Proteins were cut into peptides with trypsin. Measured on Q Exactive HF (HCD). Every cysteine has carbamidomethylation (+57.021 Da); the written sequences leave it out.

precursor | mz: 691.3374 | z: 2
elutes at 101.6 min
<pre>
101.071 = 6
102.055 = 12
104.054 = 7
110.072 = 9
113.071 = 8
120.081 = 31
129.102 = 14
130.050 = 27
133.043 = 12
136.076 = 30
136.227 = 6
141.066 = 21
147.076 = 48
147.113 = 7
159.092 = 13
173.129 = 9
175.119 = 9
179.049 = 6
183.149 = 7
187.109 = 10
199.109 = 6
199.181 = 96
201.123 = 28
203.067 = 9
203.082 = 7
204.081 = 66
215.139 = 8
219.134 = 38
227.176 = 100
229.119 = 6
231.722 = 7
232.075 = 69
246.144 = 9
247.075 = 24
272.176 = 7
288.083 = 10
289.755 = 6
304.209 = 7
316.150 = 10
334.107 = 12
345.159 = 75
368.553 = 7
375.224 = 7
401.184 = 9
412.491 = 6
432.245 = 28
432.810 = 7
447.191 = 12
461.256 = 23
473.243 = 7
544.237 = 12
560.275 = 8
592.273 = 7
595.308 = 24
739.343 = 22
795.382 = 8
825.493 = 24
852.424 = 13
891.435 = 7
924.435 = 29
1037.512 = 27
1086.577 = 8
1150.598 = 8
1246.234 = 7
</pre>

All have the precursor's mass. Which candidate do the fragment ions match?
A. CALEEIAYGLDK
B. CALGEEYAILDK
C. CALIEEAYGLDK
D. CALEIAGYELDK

Chosen: C (CALIEEAYGLDK). Series b and y, matched ions: 8 for A, 6 for B, 10 for C and 7 for D.

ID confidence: confident, 99%
Identified fragments:
m/z 102.055: E immonium
m/z 129.102: y1-H2O
m/z 133.043: a1
m/z 136.076: Y immonium
m/z 147.113: y1
m/z 204.081: a2
m/z 232.075: b2
m/z 345.159: b3
m/z 375.224: y3
m/z 432.245: y4
m/z 595.308: y5
m/z 795.382: y7
m/z 924.435: y8
m/z 1037.512: y9
m/z 1150.598: y10